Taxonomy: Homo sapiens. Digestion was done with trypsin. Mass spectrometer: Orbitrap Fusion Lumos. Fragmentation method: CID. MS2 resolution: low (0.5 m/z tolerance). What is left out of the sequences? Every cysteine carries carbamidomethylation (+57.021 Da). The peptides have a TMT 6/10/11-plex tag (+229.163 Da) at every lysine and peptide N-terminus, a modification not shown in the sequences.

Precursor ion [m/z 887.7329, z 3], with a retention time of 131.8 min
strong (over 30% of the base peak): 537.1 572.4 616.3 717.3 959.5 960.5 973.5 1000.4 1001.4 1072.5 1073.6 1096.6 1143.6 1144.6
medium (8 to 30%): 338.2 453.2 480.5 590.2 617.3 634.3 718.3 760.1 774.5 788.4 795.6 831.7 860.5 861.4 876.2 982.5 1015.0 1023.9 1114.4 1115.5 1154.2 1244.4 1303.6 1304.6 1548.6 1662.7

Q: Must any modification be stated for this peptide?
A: Yes. What should be reported: oxidation on M2.

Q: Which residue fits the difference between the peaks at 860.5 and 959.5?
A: The gap is 99.0, which matches valine (V), residue mass 99.1.

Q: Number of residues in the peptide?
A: It has 20 residues.

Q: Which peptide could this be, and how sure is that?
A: WM[+15.9949]APEVIACDENPDATYDYR (confidence 98%)

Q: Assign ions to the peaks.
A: y2 338.2, y3 453.2, b6²⁺ 480.5, b8²⁺ 572.4, y4 616.3, y4 isotope 617.3, b3 634.3, y5 717.3, y5 isotope 718.3, y12²⁺ 760.1, b11²⁺ 774.5, y6 788.4, y13²⁺ 795.6, b12²⁺ 831.7, b5 860.5, b5 isotope 861.4, b6 959.5, b6 isotope 960.5, y8-H2O 982.5, y8 1000.4, b16²⁺ 1023.9, b7 1072.5, b7 isotope 1073.6, y9 1114.4, y9 isotope 1115.5, b8 1143.6, b8 isotope 1144.6, b19²⁺ 1244.4, b9 1303.6

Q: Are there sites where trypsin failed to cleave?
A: None.

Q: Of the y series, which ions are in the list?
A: y2, y3, y4, y5, y6, y8, y9, y12 and y13.

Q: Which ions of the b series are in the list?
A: b3, b5, b6, b7, b8, b9, b11, b12, b16 and b19.

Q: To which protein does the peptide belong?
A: Misshapen-like kinase 1 (MINK1, Q8N4C8), residues 194 to 213; it is shared, with other genes numbering 1.